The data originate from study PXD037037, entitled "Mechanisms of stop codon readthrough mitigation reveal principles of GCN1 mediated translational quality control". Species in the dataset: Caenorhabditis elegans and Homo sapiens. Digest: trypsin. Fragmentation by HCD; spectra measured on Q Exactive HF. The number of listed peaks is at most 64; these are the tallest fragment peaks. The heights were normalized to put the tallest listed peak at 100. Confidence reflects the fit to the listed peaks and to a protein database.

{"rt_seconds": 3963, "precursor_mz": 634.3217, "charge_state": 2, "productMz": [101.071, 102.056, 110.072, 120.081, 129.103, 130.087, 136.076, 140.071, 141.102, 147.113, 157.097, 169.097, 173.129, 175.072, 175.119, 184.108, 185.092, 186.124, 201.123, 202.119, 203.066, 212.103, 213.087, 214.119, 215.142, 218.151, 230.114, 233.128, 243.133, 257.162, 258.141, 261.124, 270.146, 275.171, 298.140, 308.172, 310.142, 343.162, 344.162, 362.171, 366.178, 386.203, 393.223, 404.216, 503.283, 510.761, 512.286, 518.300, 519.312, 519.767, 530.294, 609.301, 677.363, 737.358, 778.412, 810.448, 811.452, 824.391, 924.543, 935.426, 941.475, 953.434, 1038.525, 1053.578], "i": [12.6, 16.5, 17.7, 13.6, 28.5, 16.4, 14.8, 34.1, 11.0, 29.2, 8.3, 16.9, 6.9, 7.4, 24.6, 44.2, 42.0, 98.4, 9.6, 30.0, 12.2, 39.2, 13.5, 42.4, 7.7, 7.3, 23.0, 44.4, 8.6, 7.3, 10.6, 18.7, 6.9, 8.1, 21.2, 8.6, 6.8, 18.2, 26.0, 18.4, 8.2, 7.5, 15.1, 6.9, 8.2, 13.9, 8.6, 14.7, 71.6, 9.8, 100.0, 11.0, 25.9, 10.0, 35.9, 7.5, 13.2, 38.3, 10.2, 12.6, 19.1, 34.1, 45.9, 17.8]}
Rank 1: QTPYTFPGGTAK
Conf.: 98%
Other possibilities: none
PTMs: none; Measured neutral mass: 1266.629 Da
Peak assignments: a1 at 101.071 | immonium F at 120.081 | y1-H2O at 129.103 | y1-NH3 at 130.087 | immonium Y at 136.076 | y1 at 147.113 | y2-NH3 at 201.123 | a2 at 202.119 | b2-H2O at 212.103 | b2-NH3 at 213.087 | y2 at 218.151 | b2 at 230.114 | b3-NH3 at 310.142 | internal TPY-H2O at 344.162 | internal TPY at 362.171 | y10-H2O++ at 510.761 | y6-H2O at 512.286 | y10++ at 519.767 | y6 at 530.294 | y7 at 677.363 | y8 at 778.412 | y9 at 941.475 | y10 at 1038.525
Another precursor seems to contribute: DSIESQTDAFR, 2+, precursor 634.79. Ions: y1 at 175.119 | b2 at 203.066 | y3 at 393.223 | y5 at 609.301 | y6 at 737.358 | y7 at 824.391 | y8 at 953.434